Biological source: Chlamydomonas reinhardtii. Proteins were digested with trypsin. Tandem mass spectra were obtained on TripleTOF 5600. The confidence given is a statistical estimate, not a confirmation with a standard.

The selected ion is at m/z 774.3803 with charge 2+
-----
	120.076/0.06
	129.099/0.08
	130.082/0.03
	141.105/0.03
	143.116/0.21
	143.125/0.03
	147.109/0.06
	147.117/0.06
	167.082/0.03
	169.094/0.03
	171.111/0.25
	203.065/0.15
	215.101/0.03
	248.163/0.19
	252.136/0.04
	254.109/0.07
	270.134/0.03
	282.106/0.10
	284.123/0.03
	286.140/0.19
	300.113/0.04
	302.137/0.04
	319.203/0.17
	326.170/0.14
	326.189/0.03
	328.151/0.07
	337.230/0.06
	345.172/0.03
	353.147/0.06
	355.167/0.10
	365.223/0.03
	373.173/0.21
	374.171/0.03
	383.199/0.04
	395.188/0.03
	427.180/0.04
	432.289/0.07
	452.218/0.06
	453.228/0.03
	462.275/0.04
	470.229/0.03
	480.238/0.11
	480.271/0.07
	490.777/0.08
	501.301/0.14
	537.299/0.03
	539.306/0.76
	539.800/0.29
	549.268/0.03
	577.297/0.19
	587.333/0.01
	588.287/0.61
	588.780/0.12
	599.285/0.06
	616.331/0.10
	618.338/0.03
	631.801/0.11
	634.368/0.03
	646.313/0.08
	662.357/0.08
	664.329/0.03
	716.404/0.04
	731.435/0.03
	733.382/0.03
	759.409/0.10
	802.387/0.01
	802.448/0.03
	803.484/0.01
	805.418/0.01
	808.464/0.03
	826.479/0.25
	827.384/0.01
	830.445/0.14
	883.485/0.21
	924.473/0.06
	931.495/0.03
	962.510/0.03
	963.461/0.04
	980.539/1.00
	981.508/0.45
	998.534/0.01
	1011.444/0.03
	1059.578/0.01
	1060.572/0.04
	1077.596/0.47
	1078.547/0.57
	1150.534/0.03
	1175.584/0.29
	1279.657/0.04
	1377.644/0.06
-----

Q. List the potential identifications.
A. AVDSPPGPLDS[+79.9663]IATK
Probability correct: 99%
Other contenders: nothing close

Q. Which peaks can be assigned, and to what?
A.
- 980.539: y10-H3PO4
- 539.306: y11-H3PO4++
- 588.287: y11++
- 1078.547: y10
- 1077.596: y11-H3PO4
- 1175.584: y11
- 826.479: y8-H3PO4
- 171.111: b2
- 143.116: a2
- 373.173: b4
- 883.485: y9-H3PO4
- 286.140: b3
- 248.163: y2
- 319.203: y3
- 501.301: y5-H3PO4
- 631.801: y12++
- 616.331: y6-H3PO4
- 355.167: b4-H2O
- 490.777: y10-H3PO4++
- 432.289: y4
- 452.218: b5-H2O
- 599.285: y5
- 1377.644: y13
- 252.136: PPG internal
- 302.137: VDS internal
- 383.199: GPLD internal
- 462.275: PPGPL internal
- 963.461: y9-H2O
- 1279.657: y13-H3PO4
- 365.223: PGPL internal
- 470.229: b5
- 549.268: b6-H2O
- 827.384: y7

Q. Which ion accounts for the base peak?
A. Identity of m/z 980.539: y10-H3PO4 - the last 10 residues (PGPLDSIATK), charge 1+ after loss of phosphoric acid.

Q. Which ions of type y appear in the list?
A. y2, y3, y4, y5, y7, y10, y11, y12 and y13.

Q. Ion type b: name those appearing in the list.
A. b2, b3, b4 and b5.